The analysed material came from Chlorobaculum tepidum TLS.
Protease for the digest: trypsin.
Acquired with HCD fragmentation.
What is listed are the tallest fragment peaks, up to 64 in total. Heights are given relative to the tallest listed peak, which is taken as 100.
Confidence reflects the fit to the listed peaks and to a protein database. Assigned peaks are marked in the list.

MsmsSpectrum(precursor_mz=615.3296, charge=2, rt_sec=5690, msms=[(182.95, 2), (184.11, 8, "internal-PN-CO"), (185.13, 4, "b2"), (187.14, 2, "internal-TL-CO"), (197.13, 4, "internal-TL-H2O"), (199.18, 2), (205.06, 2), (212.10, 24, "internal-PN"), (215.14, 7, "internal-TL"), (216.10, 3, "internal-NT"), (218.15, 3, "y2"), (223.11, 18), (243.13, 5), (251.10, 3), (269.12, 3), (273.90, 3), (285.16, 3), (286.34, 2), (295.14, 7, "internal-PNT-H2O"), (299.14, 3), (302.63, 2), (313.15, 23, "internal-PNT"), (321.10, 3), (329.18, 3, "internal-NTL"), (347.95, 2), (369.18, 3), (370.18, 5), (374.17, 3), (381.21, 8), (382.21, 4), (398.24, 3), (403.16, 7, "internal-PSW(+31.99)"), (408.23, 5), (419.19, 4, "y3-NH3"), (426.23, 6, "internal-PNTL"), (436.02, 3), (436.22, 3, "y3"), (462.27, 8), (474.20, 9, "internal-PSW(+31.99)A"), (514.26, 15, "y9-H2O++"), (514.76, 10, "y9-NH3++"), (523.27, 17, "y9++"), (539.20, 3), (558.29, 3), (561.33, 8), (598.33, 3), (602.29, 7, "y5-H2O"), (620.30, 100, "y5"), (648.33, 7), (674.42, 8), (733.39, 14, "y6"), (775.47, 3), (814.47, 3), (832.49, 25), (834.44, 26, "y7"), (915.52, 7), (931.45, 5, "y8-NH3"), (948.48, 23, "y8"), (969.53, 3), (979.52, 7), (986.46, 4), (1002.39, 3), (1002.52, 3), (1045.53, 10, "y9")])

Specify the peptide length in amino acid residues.
Its length is 11 residues.

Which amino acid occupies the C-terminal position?
K, lysine.

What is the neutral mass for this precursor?
1228.645 Da = 2 × (m/z − 1.00728).

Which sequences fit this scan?
LAPNTLPSW(+31.99)AK 90%

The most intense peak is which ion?
The ion observed at m/z 620.30 is y5. It represents the last 5 residues (PSWAK), charge 1+.

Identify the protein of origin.
Branched-chain-amino-acid aminotransferase (ilvE, Q8KC21), residues 147 to 157.